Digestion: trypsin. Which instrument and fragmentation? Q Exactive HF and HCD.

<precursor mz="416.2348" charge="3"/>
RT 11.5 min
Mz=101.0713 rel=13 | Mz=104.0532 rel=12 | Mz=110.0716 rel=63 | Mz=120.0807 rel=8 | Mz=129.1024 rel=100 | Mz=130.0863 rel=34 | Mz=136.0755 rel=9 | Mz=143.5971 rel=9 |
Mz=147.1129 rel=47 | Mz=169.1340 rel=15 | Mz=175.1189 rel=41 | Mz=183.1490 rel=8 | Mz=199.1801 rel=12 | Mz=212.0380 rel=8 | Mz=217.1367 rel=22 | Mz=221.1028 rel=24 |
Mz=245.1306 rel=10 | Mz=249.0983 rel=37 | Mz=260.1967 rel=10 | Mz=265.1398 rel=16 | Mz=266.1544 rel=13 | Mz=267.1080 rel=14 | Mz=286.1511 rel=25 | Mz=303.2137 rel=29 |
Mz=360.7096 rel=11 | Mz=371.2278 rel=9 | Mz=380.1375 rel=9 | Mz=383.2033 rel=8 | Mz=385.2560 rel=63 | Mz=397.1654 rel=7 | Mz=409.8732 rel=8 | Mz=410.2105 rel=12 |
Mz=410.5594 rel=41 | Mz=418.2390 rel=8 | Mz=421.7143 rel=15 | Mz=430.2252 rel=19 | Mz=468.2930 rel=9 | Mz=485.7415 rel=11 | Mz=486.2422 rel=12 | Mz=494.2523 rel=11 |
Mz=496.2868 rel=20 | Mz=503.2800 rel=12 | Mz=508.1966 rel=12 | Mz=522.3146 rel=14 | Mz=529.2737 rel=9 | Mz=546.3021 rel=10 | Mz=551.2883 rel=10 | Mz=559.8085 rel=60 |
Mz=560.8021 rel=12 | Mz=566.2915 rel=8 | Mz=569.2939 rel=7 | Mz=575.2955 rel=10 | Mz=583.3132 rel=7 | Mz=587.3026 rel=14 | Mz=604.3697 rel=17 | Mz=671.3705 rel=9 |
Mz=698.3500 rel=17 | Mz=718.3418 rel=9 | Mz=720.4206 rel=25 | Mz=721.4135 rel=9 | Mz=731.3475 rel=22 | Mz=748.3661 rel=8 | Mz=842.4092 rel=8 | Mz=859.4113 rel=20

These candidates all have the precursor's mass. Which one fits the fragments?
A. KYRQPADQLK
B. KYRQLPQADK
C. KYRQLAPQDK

A

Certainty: very strong
Annotated peaks:
- 147.1129: y1 +K
- 260.1967: y2 +L
- 503.2800: y4 +DQ
- 671.3705: y6 +PA
- 559.8085: y9^2 +YRQ
- 430.2252: b7^2
- 494.2523: b8^2 +Q
- 129.1024: y1-18
- 130.0863: y1-17
- 371.2278: y3-17
- 551.2883: y9-17^2
- 842.4092: b7-17
- 421.7143: b7-17^2
- 485.7415: b8-17^2
- 410.5594: p-17^3
- 101.0713: Imm-Q
- 136.0755: Imm-Y
- 486.2422: b8-17^2 isotope